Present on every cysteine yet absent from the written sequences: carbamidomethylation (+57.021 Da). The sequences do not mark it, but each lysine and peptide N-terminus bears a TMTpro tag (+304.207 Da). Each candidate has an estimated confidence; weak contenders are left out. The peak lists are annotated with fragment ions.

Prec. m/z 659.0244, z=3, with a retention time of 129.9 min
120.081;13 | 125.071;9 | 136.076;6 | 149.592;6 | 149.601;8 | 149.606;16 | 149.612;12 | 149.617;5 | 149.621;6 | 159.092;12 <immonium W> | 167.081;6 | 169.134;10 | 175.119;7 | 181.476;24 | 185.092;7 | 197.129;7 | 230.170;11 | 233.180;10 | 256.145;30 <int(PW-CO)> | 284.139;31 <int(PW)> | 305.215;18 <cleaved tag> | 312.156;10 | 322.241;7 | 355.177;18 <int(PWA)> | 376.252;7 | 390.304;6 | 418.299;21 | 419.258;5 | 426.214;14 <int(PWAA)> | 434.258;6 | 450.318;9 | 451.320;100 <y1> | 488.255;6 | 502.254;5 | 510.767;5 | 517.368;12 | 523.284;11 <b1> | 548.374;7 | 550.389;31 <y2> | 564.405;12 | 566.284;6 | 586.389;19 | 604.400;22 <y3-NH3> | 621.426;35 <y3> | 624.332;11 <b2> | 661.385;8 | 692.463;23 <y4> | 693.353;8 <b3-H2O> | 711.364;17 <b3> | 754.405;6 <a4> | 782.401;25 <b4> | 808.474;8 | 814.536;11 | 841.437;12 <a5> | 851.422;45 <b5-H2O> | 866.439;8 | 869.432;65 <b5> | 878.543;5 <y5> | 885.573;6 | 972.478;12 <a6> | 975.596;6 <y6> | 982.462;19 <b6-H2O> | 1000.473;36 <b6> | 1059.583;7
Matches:
1. W[Dioxidation]TSASMPWAAVK | fairly high
Calculated monoisotopic mass: 1974.0530 Da
Precursor mass error: -0.8 ppm
Explained intensity: 63%
Bond coverage: 11 of 11
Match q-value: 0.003
Protein: Isoaspartyl peptidase/L-asparaginase (Asrgl1, Q8C0M9)
Observed mass: 1974.051 Da
Order not fixed by the main ion series: none

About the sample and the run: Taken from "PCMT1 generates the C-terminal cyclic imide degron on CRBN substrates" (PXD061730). Organisms in this study: Homo sapiens and Mus musculus. Conditions of this sample: run type: fraction series; material: hippocampus; tmt channels: wild type and Crbn knockout mice (4 each); fraction: 14. The protease used was trypsin. The measurements used Orbitrap Eclipse as the mass spectrometer and HCD for fragmentation.